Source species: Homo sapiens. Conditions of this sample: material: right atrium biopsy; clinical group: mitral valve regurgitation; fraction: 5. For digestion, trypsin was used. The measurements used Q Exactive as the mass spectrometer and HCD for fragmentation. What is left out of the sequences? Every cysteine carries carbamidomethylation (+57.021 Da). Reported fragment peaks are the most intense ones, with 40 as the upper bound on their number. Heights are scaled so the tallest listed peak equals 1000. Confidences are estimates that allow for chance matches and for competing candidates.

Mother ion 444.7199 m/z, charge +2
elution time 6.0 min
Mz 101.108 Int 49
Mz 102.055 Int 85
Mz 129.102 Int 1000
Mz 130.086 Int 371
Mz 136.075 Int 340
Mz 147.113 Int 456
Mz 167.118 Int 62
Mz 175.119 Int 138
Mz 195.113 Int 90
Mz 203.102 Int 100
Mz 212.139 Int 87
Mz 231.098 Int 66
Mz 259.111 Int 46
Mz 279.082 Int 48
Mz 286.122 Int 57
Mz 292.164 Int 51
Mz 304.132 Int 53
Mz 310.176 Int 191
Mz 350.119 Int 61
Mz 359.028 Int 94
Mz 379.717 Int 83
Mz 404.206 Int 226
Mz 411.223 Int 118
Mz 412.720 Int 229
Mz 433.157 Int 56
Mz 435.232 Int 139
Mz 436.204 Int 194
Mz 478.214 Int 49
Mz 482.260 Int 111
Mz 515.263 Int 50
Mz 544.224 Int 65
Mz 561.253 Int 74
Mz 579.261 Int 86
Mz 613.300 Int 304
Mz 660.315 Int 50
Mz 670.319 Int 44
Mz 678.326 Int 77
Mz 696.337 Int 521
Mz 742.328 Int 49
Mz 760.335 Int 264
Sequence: KM[+15.9949]MATYK
ID confidence: 99%
PTMs: oxidation on M2; Monoisotopic mass: 887.4245 Da; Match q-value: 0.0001; Source protein: Succinate dehydrogenase [ubiquinone] iron-sulfur subunit, mitochondrial (SDHB, P21912); Measured neutral mass: 887.425 Da
Interpreted peaks: a1 101.108, y1-H2O 129.102, y1-NH3 130.086, imm(Y) 136.075, y1 147.113, b2-CH4SO 212.139, b4-NH3++ 231.098, b2-NH3 259.111, int(M[+15.9949]M) 279.082, int(MAT-H2O) 286.122, y2-H2O 292.164, int(MAT) 304.132, y2 310.176, int(M[+15.9949]MA) 350.119, y3 411.223, precursor-CH4SO++ 412.720, precursor-NH3++ 436.204, b4 478.214, y4 482.260, b5-CH4SO 515.263, b5-H2O 561.253, b5 579.261, y5 613.300, b6-CH4SO 678.326, y6-CH4SO 696.337, b6 742.328, y6 760.335